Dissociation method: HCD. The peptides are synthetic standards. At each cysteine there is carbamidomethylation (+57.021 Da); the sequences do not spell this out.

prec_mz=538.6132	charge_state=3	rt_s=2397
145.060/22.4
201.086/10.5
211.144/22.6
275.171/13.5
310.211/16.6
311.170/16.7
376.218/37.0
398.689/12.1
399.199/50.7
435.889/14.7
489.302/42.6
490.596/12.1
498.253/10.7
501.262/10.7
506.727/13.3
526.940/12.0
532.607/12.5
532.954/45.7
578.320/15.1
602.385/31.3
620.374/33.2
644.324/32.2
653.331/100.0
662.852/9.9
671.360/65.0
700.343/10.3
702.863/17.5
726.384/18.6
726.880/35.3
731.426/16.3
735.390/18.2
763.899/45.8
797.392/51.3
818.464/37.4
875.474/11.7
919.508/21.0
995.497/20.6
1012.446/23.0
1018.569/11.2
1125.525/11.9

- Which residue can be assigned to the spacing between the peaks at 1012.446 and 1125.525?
  gap=113.079; residue=leucine or isoleucine (L/I); residue mass=113.084

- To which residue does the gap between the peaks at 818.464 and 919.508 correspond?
  Gap 101.044: threonine (T), residue mass 101.048.

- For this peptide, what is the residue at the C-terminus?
  Lysine, K.

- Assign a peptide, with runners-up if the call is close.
  SGQWHVTSELLTGAK
Est. probability: 99%

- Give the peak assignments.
  b2 145.06, y3 275.17, y4 376.22, b7^2 398.69, y5 489.30, y13^3 490.60, b9^2 506.73, precursor-18^3 532.61, y11^2 578.32, y6 602.39, y12-17^2 662.85, y12^2 671.36, y13-18^2 726.38, y13-17^2 726.88, y7 731.43, y13^2 735.39, y14^2 763.90, y8 818.46, y9 919.51, b9 1012.45, y10 1018.57, b10 1125.53
Likely interfering peptide: LPVPAAAPTPWETHK (3+, m/z 538.96): b2 211.14, b3 310.21, b7 620.37, y5 700.34, y6 797.39, y8 995.50